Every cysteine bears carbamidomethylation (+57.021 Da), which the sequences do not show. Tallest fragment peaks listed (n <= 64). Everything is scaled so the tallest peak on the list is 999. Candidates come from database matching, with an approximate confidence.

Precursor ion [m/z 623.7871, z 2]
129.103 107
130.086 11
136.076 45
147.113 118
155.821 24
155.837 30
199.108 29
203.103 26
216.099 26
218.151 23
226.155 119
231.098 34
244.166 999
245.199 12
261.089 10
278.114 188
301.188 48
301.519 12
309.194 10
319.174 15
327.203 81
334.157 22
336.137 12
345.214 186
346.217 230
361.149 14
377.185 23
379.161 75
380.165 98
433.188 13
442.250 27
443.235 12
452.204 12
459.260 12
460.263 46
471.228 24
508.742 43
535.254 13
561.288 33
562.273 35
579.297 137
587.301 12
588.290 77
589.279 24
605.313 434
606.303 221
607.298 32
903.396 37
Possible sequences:
  TELGSHSTDSGR (highly likely, 90%)
Modified residues: none | Mass error: +0.9 ppm | Share of listed intensity explained: 5% | Cleavages seen: 4 of 11 | Protein match: KAT8 regulatory NSL complex subunit 2 (KANSL2, A0A8V0ZKX4) | Residues the ladder does not order: T1-E2, G4-S7, T8-D9, S10-R12
What each peak is: 203.103 is a2; 231.098 is b2; 319.174 is y3; 452.204 is y9++; 508.742 is y10++; 535.254 is y5; 903.396 is y9

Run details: Sample details: organism: Gallus gallus; fraction: high-pH fraction 7. The peptides come from proteins digested with trypsin. Acquisition: HCD on Q Exactive.